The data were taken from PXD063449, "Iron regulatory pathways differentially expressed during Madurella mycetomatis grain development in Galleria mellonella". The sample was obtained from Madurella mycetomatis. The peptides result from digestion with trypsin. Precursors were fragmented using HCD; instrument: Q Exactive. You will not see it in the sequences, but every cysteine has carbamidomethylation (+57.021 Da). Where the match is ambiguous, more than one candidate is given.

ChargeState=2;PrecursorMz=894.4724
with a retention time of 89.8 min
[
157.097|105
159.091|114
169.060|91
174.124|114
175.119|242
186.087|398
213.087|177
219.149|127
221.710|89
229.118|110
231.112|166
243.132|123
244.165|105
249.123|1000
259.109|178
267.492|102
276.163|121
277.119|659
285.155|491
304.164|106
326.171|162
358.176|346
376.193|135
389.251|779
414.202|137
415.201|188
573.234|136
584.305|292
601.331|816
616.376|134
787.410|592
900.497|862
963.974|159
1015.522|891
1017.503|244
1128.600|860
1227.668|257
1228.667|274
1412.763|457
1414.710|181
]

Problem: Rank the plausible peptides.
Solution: EFVGQVIDIWPDLTR, probability 99%

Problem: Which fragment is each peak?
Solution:
* 157.10 = internal VG
* 159.09 = Imm-W
* 175.12 = y1
* 186.09 = internal GQ
* 213.09 = internal PD
* 229.12 = internal ID
* 249.12 = a2
* 259.11 = b2-H2O
* 277.12 = b2
* 285.16 = internal VGQ
* 304.16 = internal FVG
* 326.17 = internal PDL
* 358.18 = b3-H2O
* 389.25 = y3
* 415.20 = b4-H2O
* 584.31 = y5-NH3
* 601.33 = y5
* 787.41 = y6
* 900.50 = y7
* 1015.52 = y8
* 1128.60 = y9
* 1227.67 = y10
* 1228.67 = y10 M+1
* 1412.76 = y12

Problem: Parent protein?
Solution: Trehalase (MMYC01_201791, A0A175WFJ6), residues 126 to 140.

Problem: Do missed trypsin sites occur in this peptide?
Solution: There are none.

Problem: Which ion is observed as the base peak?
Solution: Ion: a2. m/z: 249.123. Corresponds to the first 2 residues (EF), charge 1+, minus CO.